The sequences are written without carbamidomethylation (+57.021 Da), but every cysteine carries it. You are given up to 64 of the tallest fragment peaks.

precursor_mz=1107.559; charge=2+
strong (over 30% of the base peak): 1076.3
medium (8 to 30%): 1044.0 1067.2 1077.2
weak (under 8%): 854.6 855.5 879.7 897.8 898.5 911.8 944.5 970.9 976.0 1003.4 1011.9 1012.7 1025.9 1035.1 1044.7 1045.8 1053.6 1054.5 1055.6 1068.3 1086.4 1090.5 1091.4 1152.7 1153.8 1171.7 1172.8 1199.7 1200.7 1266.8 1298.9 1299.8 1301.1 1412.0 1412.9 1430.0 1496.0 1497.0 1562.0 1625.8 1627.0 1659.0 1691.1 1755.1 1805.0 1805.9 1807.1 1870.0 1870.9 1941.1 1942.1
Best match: TYEVM(+15.99)YIVRPNIEEDAKK
Estimated confidence: fairly confident
Modifications: oxidation on M5
Formula: C98H156N24O32S
Calculated mass: 2213.1038 Da
Matched intensity: 10%
Observed mass: 2213.103 Da
Explained peaks: y9+ at 1044.0, b9+ at 1171.7, b9+ M+1 at 1172.8, y10+ at 1199.7, y10+ M+1 at 1200.7

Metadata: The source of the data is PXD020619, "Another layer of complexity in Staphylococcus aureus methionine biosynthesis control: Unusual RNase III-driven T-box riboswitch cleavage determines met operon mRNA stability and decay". Species of origin: Staphylococcus aureus subsp. aureus str. Newman. Conditions of this sample: strain: Newman; material: cells; medium: chemically defined medium without methionine; treatment: methionine addition after methionine deprivation; dose: 10 mM methionine; time: 60 min after methionine addition; method: Orbitrap Elite, label-free. Enzyme: trypsin. Fragmentation mode: CID. Expect fragment mass errors of up to 0.5 m/z.